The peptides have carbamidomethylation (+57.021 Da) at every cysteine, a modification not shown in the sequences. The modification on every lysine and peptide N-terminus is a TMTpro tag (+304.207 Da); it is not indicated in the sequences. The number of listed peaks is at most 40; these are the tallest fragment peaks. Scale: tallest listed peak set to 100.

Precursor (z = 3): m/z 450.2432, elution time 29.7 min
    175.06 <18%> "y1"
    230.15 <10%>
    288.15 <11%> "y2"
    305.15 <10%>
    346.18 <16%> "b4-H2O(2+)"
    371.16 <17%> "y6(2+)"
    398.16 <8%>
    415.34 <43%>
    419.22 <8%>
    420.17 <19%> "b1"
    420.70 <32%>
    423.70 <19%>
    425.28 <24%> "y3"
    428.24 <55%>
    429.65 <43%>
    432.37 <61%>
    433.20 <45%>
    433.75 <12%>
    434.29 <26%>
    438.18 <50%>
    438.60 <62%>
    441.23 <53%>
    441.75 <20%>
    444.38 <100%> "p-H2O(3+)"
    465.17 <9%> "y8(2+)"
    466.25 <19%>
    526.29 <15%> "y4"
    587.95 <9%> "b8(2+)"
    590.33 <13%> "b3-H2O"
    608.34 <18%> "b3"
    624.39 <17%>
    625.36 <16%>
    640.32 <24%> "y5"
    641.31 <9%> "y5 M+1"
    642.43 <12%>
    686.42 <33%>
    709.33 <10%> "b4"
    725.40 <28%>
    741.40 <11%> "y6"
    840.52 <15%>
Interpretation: N[Deamidated]STTNTHLR
Estimated confidence: 0.98
PTMs: deamidation on N1
Chemical formula: C49[13C]7H94N16[15N]2O20
Precursor mass error: +0.8 ppm
Explained intensity: 32%
Backbone bonds with an ion: 7 of 8
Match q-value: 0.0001
Protein: Arginine deiminase (arcA, A0A291QI64)
Location: 366-374
Protein's organism: Streptomyces formicae
Order not shown by the fragments: S2-T3

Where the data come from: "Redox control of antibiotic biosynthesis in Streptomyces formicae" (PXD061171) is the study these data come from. Sample from Streptomyces formicae. Recorded for this sample: material: whole-cell biomass; medium: SFM agar; time: 5 days growth. Proteins were proteolysed with trypsin. Spectra from Orbitrap Eclipse, fragmentation method CID. Expect fragment mass errors of up to 0.5 m/z.